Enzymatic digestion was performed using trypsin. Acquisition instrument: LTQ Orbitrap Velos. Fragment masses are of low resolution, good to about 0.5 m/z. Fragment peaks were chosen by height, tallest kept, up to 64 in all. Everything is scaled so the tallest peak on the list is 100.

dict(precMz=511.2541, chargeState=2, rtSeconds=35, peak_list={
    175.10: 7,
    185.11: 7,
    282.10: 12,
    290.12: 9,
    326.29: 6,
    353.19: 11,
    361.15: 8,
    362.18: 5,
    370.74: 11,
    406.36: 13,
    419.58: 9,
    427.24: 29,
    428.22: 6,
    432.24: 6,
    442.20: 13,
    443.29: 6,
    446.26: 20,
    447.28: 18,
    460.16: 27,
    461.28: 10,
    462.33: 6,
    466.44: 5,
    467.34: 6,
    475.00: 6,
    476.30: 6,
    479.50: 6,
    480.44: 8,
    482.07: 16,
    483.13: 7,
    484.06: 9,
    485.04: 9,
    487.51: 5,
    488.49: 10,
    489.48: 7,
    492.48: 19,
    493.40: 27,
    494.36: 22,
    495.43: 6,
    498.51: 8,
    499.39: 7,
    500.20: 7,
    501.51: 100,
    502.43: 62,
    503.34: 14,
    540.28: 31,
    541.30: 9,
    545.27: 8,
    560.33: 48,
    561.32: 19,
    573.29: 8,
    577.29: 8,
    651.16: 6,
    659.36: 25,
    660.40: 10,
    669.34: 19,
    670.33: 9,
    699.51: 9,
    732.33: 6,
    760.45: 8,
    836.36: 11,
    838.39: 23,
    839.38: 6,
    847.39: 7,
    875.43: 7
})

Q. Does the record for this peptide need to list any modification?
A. Yes. The peptide carries the following: cyclisation to pyroglutamate on the N-terminus.

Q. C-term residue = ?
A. R, arginine.

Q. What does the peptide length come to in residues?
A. 9 residues.

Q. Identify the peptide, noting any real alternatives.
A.
  (pyro)-QVAAELHDR: 99%

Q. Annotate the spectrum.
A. 175.10 = y1, 282.10 = b3, 290.12 = y2, 353.19 = b4, 370.74 = y6^2, 406.36 = y7^2, 427.24 = y3, 428.22 = y3 isotope, 540.28 = y4, 541.30 = y4 isotope, 577.29 = b6-H2O, 669.34 = y5, 670.33 = y5 isotope, 732.33 = b7, 847.39 = b8